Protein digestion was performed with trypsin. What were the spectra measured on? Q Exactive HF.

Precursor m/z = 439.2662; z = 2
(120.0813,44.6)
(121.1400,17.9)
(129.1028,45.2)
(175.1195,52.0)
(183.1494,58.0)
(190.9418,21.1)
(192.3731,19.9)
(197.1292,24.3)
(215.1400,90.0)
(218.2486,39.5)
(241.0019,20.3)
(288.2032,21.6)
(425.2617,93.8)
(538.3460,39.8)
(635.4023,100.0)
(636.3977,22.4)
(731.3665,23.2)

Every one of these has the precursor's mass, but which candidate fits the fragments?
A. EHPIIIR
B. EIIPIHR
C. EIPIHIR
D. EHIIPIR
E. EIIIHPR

C (EIPIHIR).

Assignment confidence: 99%
Matched peaks: 175.12: y1, 215.14: a2, 288.20: y2, 425.26: y3, 538.35: y4, 635.40: y5